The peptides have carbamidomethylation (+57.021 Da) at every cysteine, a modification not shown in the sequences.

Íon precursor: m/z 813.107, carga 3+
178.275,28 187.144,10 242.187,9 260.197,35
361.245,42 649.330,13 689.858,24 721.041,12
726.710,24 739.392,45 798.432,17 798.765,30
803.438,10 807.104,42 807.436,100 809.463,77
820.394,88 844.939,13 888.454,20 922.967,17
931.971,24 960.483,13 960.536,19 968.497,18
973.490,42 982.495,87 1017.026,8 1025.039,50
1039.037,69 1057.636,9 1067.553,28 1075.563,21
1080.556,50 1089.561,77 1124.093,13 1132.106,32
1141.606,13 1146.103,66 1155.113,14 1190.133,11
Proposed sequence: RQFSVSDLSTTRVPNSSTITLK
Chance of being right: 0.90
Could also be: none
Formula: C104H177N31O36; Share of listed intensity explained: 74%; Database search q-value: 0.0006; Protein match: DNA replication regulator SLD3 (SLD3, P53135); Residues the ladder does not order: R1-D7, L8-R12, P14-N15
Fragment matches:
242.187,y2-H2O
260.197,y2
361.245,y3
689.858,b12²⁺
739.392,b13²⁺
807.104,prec-H2O³⁺
807.436,prec-NH3³⁺
809.463,y15²⁺
820.394,b7
844.939,b15²⁺
888.454,b16²⁺
922.967,b17-H2O²⁺
931.971,b17²⁺
960.536,y9
973.490,b18-H2O²⁺
982.495,b18²⁺
1039.037,b19²⁺
1080.556,b20-H2O²⁺
1089.561,b20²⁺
1132.106,y21-H2O²⁺
1146.103,b21²⁺

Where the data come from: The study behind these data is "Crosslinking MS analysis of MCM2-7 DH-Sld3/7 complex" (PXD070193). Sample from Saccharomyces cerevisiae. Sample details: run type: fraction series; material: purified MCM2-7 double hexamer-Sld3/Sld7 protein complex; treatment: BS3 crosslinking; dose: 5 mM BS3; extract: tryptic peptides, size exclusion enriched crosslinked peptides; fraction: SEC fraction 8. The sample was digested using trypsin. Instrument for these spectra: Orbitrap Fusion Lumos.